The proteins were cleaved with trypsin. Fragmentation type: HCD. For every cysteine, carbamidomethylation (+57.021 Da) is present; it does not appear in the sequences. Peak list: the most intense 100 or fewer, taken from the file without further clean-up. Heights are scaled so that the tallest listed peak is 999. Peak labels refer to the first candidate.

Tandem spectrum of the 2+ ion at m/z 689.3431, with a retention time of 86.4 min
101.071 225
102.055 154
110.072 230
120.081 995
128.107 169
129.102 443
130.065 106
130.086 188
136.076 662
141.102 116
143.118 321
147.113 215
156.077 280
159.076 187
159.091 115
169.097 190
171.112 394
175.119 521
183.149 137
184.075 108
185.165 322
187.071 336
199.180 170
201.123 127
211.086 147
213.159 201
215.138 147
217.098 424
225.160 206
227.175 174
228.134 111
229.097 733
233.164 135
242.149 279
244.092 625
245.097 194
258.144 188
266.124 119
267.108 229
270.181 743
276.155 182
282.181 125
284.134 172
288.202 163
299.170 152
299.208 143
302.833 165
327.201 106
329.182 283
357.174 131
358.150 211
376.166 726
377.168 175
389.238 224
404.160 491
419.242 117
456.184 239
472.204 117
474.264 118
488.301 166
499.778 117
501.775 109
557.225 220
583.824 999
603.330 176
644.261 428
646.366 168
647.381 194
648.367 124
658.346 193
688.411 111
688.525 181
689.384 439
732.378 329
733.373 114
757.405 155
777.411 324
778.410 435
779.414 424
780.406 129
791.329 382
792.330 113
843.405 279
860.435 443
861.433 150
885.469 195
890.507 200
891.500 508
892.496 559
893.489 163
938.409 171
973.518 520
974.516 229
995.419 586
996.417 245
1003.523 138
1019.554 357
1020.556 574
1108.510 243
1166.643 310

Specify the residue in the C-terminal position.
Histidine (H).

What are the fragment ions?
101.07 = immonium Q; 110.07 = immonium H; 120.08 = immonium F; 143.12 = a2; 156.08 = y1; 171.11 = b2; 266.12 = y2-H2O; 267.11 = y2-NH3; 270.18 = b3; 284.13 = y2; 327.20 = GVLG internal; 456.18 = y4; 557.23 = y5; 644.26 = y6; 791.33 = y7; 792.33 = y7 isotope; 995.42 = y9; 996.42 = y9 isotope; 1108.51 = y10

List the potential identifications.
#1 LGVLGFFSTGDQH | high

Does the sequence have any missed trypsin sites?
No missed cleavages.